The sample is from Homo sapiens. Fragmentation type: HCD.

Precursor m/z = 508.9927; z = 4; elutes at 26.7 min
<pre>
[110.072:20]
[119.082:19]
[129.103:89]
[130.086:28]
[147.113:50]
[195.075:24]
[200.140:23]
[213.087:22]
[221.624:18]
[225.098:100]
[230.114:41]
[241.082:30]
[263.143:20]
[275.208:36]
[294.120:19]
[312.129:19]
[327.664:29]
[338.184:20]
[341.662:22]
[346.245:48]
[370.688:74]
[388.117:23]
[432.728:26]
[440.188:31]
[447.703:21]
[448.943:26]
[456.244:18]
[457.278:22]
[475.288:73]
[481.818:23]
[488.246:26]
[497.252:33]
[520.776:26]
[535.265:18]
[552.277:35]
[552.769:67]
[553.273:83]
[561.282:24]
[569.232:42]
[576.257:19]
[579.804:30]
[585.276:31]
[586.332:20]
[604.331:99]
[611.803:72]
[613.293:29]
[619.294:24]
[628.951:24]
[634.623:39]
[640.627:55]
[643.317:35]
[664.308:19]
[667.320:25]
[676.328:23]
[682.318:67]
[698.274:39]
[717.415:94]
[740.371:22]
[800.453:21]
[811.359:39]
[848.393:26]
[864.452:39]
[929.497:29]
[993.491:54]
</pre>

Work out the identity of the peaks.
147.113 y1, 275.208 y2, 346.245 y3, 475.288 y4, 604.331 y5, 717.415 y6, 864.452 y7, 432.728 y7++, 993.491 y8, 497.252 y8++, 561.282 y9++, 611.803 y10++, 676.328 y11++, 848.393 y14++, 640.627 y16+++, 338.184 b3, 553.273 b5, 682.318 b6, 341.662 b6++, 811.359 b7, 129.103 y1-H2O, 130.086 y1-NH3, 457.278 y4-H2O, 800.453 y7-CH4SO, 929.497 y8-CH4SO, 488.246 y8-H2O++, 552.277 y9-H2O++, 552.769 y9-NH3++, 579.804 y10-CH4SO++, 667.320 y11-H2O++, 535.265 b5-H2O, 664.308 b6-H2O, 447.703 b8-H2O++, 576.257 b10-H2O++, 200.140 internal AK, 225.098 internal SH, 230.114 internal TQ, 294.120 internal SHS-H2O, 312.129 internal SHS, 440.188 internal SHSQ, 110.072 Imm-H

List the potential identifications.
ISHSQEETQEM[Oxidation]LEEAKK, 0.99

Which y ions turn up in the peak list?
y1, y2, y3, y4, y5, y6, y7, y8, y9, y10, y11, y14 and y16.